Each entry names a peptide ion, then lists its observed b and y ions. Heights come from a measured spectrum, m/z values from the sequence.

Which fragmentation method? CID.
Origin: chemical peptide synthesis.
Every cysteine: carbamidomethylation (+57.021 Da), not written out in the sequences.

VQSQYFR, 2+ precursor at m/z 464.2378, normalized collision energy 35
175.12=2 y1;
228.13=30 b2;
315.17=3 b3;
322.19=4 y2;
414.70=8 y6^2;
443.22=1 b4;
485.25=6 y3;
606.29=1 b5;
613.31=7 y4;
700.34=100 y5;
753.36=2 b6;
828.40=2 y6

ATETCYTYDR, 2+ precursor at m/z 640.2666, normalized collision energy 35
290.15=18 y2;
302.13=4 b3;
403.18=15 b4;
439.18=4 y6^2;
453.21=43 y3;
489.70=7 y7^2;
554.26=100 y4;
563.21=21 b5;
604.75=19 y9^2;
717.32=64 y5;
726.28=14 b6;
827.32=12 b7;
877.35=65 y6;
978.40=75 y7;
990.39=7 b8;
1105.41=11 b9;
1107.44=32 y8

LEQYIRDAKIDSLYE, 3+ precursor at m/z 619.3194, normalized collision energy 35
243.13=1 b2;
311.12=10 y2;
647.34=1 b5;
673.36=2 b11^2;
716.88=3 b12^2;
743.38=2 y12^2;
773.42=37 b13^2;
807.41=10 y13^2;
854.95=100 b14^2;
871.93=1 y14^2;
989.51=6 b8

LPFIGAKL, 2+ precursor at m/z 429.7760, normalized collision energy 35
132.10=2 y1;
211.14=11 b2;
260.20=2 y2;
324.71=9 y6^2;
331.23=1 y3;
358.21=12 b3;
364.23=6 b7^2;
373.23=100 y7^2;
388.26=23 y4;
471.30=7 b4;
501.34=11 y5;
599.36=6 b6;
648.41=34 y6;
727.45=9 b7;
745.46=20 y7

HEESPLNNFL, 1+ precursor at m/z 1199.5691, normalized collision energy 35
396.15=2 b3;
483.18=8 b4;
507.26=2 y4;
620.34=4 y5;
693.32=12 b6;
717.39=76 y6;
804.43=36 y7;
807.36=35 b7;
921.41=38 b8;
933.47=8 y8;
1062.51=4 y9;
1068.47=100 b9

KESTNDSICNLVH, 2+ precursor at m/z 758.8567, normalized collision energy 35
255.15=7 y2;
345.18=1 b3;
368.23=2 y3;
438.21=1 b8^2;
482.27=4 y4;
560.27=2 b5;
575.25=2 b10^2;
586.77=2 y10^2;
630.29=2 y11^2;
631.79=13 b11^2;
642.30=17 y5;
675.29=29 b6;
681.32=3 b12^2;
694.81=4 y12^2;
842.42=37 y7;
875.41=14 b8;
957.45=7 y8;
1035.44=5 b9;
1071.49=7 y9;
1149.48=8 b10;
1172.54=5 y10;
1259.57=19 y11;
1262.57=21 b11;
1361.64=100 b12;
1388.61=7 y12

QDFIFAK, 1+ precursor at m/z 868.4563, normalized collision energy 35
365.22=31 y3;
391.16=21 b3;
478.30=11 y4;
504.25=11 b4;
625.37=100 y5;
651.31=13 b5;
722.35=23 b6;
740.40=7 y6

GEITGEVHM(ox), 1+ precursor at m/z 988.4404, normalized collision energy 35
303.11=15 y2;
401.20=1 b4;
402.18=12 y3;
531.22=2 y4;
587.27=3 b6;
588.24=9 y5;
686.34=16 b7;
689.29=20 y6;
802.38=19 y7;
823.39=100 b8